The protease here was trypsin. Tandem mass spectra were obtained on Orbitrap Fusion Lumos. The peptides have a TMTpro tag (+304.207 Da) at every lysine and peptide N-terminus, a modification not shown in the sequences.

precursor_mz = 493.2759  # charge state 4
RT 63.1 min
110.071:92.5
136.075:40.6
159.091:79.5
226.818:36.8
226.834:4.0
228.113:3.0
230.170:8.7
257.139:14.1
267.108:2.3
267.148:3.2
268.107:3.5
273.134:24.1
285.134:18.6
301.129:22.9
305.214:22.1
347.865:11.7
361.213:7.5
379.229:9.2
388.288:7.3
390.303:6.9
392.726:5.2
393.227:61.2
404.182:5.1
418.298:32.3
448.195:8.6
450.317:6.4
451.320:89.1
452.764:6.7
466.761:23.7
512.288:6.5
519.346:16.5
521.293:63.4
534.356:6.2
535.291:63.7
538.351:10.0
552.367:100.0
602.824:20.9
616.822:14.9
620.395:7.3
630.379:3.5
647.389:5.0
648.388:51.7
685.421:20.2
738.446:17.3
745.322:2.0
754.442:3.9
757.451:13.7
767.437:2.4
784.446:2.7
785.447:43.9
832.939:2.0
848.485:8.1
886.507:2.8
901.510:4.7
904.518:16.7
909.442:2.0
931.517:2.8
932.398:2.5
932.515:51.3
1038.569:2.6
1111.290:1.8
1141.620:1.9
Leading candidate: LTEHFHYWTK
Certainty: 0.99
Modified residues: only the fixed ones
Precursor error: +1.9 ppm
Matched intensity: 78%
Bonds covered: 9 of 9
Observed mass: 1969.074 Da
Order not fixed by the main ion series: none
Peak annotations:
| m/z | ion |
|---|---|
| 451.320 | y1 |
| 552.367 | y2 |
| 738.446 | y3 |
| 901.510 | y4 |
| 1038.569 | y5 |
| 418.298 | b1 |
| 519.346 | b2 |
| 648.388 | b3 |
| 785.447 | b4 |
| 393.227 | b4^2+ |
| 932.515 | b5 |
| 466.761 | b5^2+ |
| 535.291 | b6^2+ |
| 616.822 | b7^2+ |
| 534.356 | y2-H2O |
| 361.213 | y3-NH3^2+ |
| 630.379 | b3-H2O |
| 767.437 | b4-H2O |
| 390.303 | a1 |
| 620.395 | a3 |
| 757.451 | a4 |
| 904.518 | a5 |
| 257.139 | int HF-CO |
| 267.108 | int EH |
| 273.134 | int HY-CO |
| 285.134 | int HF |
| 301.129 | int HY |
| 448.195 | int FHY |
| 110.071 | H immonium |
| 136.075 | Y immonium |
| 159.091 | W immonium |
| 305.214 | tag ion |